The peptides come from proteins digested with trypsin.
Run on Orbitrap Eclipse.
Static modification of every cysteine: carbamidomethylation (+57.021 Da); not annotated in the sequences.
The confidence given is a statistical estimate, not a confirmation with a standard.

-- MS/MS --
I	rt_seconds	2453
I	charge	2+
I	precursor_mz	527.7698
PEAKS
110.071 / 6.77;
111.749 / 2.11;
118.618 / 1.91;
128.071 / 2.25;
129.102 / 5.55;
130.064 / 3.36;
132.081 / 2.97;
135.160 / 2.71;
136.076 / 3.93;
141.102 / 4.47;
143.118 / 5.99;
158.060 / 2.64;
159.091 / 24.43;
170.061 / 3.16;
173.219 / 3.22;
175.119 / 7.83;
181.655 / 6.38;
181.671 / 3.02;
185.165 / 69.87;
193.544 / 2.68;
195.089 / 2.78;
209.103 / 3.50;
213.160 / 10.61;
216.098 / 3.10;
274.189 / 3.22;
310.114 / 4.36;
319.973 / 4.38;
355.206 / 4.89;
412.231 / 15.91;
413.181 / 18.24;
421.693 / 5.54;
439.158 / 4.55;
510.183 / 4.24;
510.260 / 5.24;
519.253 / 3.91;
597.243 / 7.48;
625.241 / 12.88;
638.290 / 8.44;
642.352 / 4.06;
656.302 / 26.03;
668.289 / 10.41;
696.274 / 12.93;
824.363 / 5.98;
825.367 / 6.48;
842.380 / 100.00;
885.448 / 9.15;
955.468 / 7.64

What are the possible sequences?
VIWEDGHAK
Certainty: 99%

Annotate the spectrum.
* 110.071 = imm H
* 129.102 = y(1)-H2O+
* 159.091 = imm W
* 185.165 = a(2)+
* 195.089 = int GH
* 209.103 = int HA
* 213.160 = b(2)+
* 310.114 = int DGH
* 355.206 = y(3)+
* 412.231 = y(4)+
* 413.181 = y(7)-NH3++
* 421.693 = y(7)++
* 439.158 = int EDGH
* 519.253 = precursor-NH3++
* 638.290 = y(6)-H2O+
* 656.302 = y(6)+
* 824.363 = y(7)-H2O+
* 842.380 = y(7)+
* 955.468 = y(8)+

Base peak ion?
The annotation at m/z 842.380 is y(7)+, which stands for the last 7 residues (WEDGHAK), charge 1+.